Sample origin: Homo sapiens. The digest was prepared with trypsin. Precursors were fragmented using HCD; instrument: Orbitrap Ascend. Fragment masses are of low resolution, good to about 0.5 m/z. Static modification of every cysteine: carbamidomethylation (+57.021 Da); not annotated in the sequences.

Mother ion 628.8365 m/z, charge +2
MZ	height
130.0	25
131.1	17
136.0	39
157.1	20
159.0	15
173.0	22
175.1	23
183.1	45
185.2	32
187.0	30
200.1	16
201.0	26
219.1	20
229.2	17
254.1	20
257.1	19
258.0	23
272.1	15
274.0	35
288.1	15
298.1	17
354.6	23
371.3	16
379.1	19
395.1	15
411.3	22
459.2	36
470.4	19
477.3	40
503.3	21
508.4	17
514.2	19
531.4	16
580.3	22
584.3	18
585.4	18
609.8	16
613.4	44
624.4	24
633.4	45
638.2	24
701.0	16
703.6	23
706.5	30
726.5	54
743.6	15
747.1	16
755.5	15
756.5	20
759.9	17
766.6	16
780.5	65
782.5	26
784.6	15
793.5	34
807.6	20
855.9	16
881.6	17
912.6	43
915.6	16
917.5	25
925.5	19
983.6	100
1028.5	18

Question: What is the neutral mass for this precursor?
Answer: Neutral mass = 2 × (m/z − 1.00728) = 1255.658 Da.

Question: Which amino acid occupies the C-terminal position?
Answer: R = arginine.

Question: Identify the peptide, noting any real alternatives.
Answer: LCAWLVSELR[+10.0083]
Posterior probability: 99%

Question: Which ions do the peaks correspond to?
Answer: {"immonium W": 159.0, "y1+": 185.2, "y2+": 298.1, "a4+": 503.3, "y4+": 514.2, "b4+": 531.4, "y5+": 613.4, "y6+": 726.5, "y7+": 912.6, "y8+": 983.6}

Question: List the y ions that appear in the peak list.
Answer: y1, y2, y4, y5, y6, y7 and y8.

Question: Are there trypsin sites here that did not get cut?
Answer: No site was missed.

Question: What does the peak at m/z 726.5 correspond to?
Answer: Peak at m/z 726.5, assigned y6+: the last 6 residues (LVSELR), charge 1+.

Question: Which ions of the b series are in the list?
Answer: b4.